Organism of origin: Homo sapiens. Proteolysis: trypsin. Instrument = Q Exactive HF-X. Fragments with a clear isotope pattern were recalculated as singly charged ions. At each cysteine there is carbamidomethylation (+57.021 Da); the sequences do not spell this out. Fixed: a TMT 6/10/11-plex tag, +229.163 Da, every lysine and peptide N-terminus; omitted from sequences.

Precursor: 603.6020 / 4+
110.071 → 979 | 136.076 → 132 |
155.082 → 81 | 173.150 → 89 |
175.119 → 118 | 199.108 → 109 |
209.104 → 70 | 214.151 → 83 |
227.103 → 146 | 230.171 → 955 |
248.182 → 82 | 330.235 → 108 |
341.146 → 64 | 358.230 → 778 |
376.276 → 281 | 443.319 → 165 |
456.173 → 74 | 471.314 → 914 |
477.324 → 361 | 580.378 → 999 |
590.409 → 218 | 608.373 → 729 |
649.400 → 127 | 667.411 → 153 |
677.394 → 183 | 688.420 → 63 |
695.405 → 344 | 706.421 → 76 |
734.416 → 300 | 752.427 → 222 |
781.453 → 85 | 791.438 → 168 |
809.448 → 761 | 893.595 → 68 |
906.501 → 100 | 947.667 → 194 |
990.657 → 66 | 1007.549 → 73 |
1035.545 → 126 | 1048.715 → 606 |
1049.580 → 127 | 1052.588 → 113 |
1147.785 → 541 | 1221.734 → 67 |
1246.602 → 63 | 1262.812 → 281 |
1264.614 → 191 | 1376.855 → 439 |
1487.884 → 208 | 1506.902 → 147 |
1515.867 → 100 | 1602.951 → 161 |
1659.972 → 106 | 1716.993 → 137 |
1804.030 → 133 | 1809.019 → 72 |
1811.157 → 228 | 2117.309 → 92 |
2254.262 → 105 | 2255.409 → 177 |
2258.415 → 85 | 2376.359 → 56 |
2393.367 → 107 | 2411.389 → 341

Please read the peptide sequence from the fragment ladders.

With a charge of 4+, the precursor at m/z 603.6020 amounts to 2410.379 Da as a neutral molecule.

Reading the y ions from the C-terminus, with water plus a proton (19.018) as the start:
y1 376.276: +357.258 = K(+229.16)
y2 477.324: +101.048 = T
y3 590.409: +113.085 = L/I
y4 947.667: +357.258 = K(+229.16)
y5 1048.715: +101.048 = T
y6 1147.785: +99.070 = V
y7 1262.812: +115.027 = D
y8 1376.855: +114.043 = N
y10 1602.951: +226.096 = possibly E + P
y11 1659.972: +57.021 = G
y12 1716.993: +57.021 = G
y13 1804.030: +87.037 = S
Final y -> MH+: 607.36 = a stretch of undetermined residues

Beginning at a proton (1.007), read the b ions from the N-terminus:
b1 358.230: +357.223 = Q with the terminal +229.16
b2 471.314: +113.084 = L/I
b3 608.373: +137.059 = H
b4 695.405: +87.032 = S
b5 752.427: +57.022 = G
b6 809.448: +57.021 = G
b7 906.501: +97.053 = P
b8 1035.545: +129.044 = E
b10 1264.614: +229.069 = possibly D + N

Sequence matched: QLHSGGPENDVTKITK (theoretical mass 2410.379 Da). Caveat: nothing in these steps tells L from I.

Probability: 99%
Fragment annotation: 110.07 (imm H); 155.08 (int. GP); 199.11 (int. PE-CO); 227.10 (int. PE); 230.17 (cleaved tag); 330.24 (a1); 341.15 (int. PEN); 358.23 (b1); 376.28 (y1); 443.32 (a2); 456.17 (int. PEND); 471.31 (b2); 477.32 (y2); 580.38 (a3); 590.41 (y3); 608.37 (b3); 667.41 (a4); 677.39 (b4-H2O); 695.41 (b4); 734.42 (b5-H2O); 752.43 (b5); 781.45 (a6); 791.44 (b6-H2O); 809.45 (b6); 906.50 (b7); 947.67 (y4); 1007.55 (a8); 1035.55 (b8); 1048.72 (y5); 1147.79 (y6); 1246.60 (b10-H2O); 1262.81 (y7); 1264.61 (b10); 1376.86 (y8); 1487.88 (y9-H2O); 1602.95 (y10); 1659.97 (y11); 1716.99 (y12); 1804.03 (y13); 2411.39 (p)